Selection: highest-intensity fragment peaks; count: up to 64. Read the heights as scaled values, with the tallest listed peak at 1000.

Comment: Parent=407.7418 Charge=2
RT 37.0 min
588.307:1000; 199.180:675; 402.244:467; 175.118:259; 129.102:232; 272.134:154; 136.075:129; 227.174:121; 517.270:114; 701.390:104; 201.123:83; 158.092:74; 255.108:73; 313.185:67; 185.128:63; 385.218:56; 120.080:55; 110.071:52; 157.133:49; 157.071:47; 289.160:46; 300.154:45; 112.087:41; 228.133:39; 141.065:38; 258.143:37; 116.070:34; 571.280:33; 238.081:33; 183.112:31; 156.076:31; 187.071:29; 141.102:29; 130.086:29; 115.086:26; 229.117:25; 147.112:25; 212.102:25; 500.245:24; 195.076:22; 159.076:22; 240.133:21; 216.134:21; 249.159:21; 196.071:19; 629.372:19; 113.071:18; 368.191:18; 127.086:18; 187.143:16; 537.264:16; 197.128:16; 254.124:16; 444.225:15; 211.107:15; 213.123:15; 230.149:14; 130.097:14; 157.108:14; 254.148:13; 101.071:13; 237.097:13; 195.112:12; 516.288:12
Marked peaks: 175.118 -> y_1; 289.160 -> y_2; 402.244 -> y_3; 517.270 -> y_4; 588.307 -> y_5; 701.390 -> y_6; 227.174 -> b_2; 157.108 -> y_1-H2O; 158.092 -> y_1-NH3; 272.134 -> y_2-NH3; 385.218 -> y_3-NH3; 500.245 -> y_4-NH3; 571.280 -> y_5-NH3; 199.180 -> a_2; 157.133 -> int. IA-CO; 159.076 -> int. AD-CO; 185.128 -> int. IA; 187.071 -> int. AD; 201.123 -> int. DI-CO; 228.133 -> int. IN; 229.117 -> int. DI; 300.154 -> int. IAD; 112.087 -> Imm-R-NH3
Matches:
1) LIADINR - 99%
Monoisotopic mass: 813.4709 Da
Precursor mass error: -2.2 ppm
Bond coverage: 6 of 6
Stretches of unproven order: none

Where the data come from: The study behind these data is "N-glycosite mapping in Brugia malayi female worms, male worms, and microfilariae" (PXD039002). The origin of the sample is Brugia malayi. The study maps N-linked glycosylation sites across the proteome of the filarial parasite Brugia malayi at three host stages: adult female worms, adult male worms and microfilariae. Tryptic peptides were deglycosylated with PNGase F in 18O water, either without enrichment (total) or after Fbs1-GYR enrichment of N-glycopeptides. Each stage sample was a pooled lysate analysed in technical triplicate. Sample details: material: microfilariae; time: microfilariae; treatment: PNGase F deglycosylation in 18O water; extract: total tryptic peptides (no enrichment). For digestion, trypsin was used. Recorded with HCD fragmentation (instrument: Q Exactive).